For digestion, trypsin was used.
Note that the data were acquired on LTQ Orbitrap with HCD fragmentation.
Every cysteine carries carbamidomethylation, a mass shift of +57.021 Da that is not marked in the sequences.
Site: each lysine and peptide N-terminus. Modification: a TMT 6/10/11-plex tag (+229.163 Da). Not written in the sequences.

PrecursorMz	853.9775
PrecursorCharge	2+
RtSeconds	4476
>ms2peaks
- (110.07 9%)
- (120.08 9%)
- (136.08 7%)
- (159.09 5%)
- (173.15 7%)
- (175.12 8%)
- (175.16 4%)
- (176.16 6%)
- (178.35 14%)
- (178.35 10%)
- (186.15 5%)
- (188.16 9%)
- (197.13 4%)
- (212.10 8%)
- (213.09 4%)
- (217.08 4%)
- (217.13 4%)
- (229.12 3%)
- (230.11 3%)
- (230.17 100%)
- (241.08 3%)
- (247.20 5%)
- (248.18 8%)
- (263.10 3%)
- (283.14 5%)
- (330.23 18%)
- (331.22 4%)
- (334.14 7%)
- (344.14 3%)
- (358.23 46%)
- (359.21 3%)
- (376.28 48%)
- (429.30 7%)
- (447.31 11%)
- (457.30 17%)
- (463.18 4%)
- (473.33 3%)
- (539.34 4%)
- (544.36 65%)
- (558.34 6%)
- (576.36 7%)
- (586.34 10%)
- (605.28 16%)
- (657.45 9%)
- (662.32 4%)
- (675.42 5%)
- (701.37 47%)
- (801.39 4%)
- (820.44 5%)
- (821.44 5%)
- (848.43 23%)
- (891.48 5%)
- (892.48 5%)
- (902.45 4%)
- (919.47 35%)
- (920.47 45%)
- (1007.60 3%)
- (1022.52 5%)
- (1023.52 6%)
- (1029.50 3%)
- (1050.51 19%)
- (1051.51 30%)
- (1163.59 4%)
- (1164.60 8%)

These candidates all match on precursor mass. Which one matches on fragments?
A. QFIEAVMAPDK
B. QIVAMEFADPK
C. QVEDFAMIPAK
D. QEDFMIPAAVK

C. b and y ions matched: 2 for A, 3 for B, 12 for C and 2 for D.

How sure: firm, 99%
What each peak is: 120.08: immonium F | 229.12: internal VE | 230.17: cleaved tag | 263.10: internal DF | 330.23: a1+ | 334.14: internal DFA | 344.14: internal VED | 358.23: b1+ | 376.28: y1+ | 429.30: a2+ | 447.31: y2+ | 457.30: b2+ | 463.18: internal EDFA | 544.36: y3+ | 558.34: a3+ | 586.34: b3+ | 657.45: y4+ | 701.37: b4+ | 820.44: a5+ | 821.44: a5+ 13C | 848.43: b5+ | 891.48: a6+ | 892.48: a6+ 13C | 919.47: b6+ | 1022.52: a7+ | 1050.51: b7+ | 1163.59: b8+